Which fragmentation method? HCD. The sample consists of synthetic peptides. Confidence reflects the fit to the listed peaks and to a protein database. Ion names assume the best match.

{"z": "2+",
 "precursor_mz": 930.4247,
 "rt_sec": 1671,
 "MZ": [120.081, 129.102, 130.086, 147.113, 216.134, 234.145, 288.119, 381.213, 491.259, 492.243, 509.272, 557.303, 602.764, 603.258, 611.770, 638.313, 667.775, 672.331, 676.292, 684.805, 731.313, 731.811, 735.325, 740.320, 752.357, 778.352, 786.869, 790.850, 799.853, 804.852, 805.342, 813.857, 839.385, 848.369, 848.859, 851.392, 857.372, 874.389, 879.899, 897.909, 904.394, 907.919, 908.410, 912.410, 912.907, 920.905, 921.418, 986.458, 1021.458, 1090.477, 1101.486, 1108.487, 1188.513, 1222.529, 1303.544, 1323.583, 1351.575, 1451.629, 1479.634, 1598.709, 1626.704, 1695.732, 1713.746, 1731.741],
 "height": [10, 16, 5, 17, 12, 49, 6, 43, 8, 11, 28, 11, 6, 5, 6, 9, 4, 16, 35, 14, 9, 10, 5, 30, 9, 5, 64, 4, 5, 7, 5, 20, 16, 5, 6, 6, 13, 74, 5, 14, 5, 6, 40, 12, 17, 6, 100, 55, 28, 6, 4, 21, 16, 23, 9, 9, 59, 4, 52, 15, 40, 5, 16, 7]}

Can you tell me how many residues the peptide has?
16 amino acid residues.

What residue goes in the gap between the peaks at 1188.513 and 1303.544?
The spacing comes out at 115.031. That corresponds to aspartate (D), residue mass 115.027.

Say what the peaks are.
921.42 = precursor-18^2, 874.39 = b8, 786.87 = y13^2, 1351.58 = b12, 986.46 = y8, 1479.63 = b13, 234.15 = y2, 381.21 = y3, 1626.70 = b14, 676.29 = b12^2, 740.32 = b13^2, 1021.46 = b9, 509.27 = y4, 1222.53 = b11, 1108.49 = b10, 813.86 = b14^2, 147.11 = y1, 672.33 = b6, 1713.75 = b15, 1188.51 = y10, 839.39 = y7, 129.10 = y1-18, 1598.71 = a14, 857.37 = b15^2, 216.13 = y2-18, 557.30 = b5, 492.24 = y4-17, 731.81 = b13-17^2, 120.08 = imm(F), 638.31 = y5, 1303.54 = y11, 1323.58 = a12, 731.31 = b13-18^2, 752.36 = y6, 491.26 = y4-18, 804.85 = b14-18^2, 602.76 = b11-18^2, 848.86 = b15-17^2, 851.39 = y14^2, 611.77 = b11^2, 1090.48 = b10-18, 288.12 = b3, 1695.73 = b15-18, 879.90 = y15^2, 848.37 = b15-18^2, 130.09 = y1-17, 603.26 = b11-17^2, 805.34 = b14-17^2, 778.35 = y13-17^2, 735.33 = y6-17, 1451.63 = a13, 1101.49 = y9, 667.78 = b12-17^2

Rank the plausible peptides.
TGELRDSDFSNEQFSK
Reliability: confident

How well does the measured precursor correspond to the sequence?
The expected m/z is 930.4239, making the error +0.8 ppm.